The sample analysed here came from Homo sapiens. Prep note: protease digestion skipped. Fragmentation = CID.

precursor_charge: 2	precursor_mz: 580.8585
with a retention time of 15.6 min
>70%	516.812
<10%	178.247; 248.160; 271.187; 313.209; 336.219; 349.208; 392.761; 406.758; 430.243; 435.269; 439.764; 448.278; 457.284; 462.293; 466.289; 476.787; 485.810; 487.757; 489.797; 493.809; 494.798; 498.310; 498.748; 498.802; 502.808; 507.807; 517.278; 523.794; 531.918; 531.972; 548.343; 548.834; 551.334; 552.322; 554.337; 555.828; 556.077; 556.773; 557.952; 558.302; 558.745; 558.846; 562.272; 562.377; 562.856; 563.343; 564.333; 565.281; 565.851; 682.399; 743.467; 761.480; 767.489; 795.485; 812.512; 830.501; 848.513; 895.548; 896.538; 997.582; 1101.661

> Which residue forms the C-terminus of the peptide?
The residue is lysine (K).

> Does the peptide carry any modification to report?
Negative.

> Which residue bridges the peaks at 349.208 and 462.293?
Between the peaks lies a gap of 113.085, matching leucine or isoleucine (L/I), for which the residue mass is 113.084.

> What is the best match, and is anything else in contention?
RRSSLVITTK
Match confidence: 99%

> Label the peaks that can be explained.
248.160 y2 | 349.208 y3 | 462.293 y4 | 761.480 y7 | 848.513 y8 | 502.808 y9^2 | 313.209 b2 | 812.512 b7 | 406.758 b7^2 | 457.284 b8^2 | 507.807 b9^2 | 743.467 y7-H2O | 830.501 y8-H2O | 493.809 y9-H2O^2 | 682.399 b6-NH3 | 795.485 b7-NH3 | 895.548 b8-H2O | 896.538 b8-NH3 | 448.278 b8-H2O^2 | 997.582 b9-NH3 | 498.802 b9-H2O^2

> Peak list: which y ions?
y2, y3, y4, y7, y8 and y9.

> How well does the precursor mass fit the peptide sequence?
The theoretical m/z is 580.8591, which gives an error of -1.1 ppm.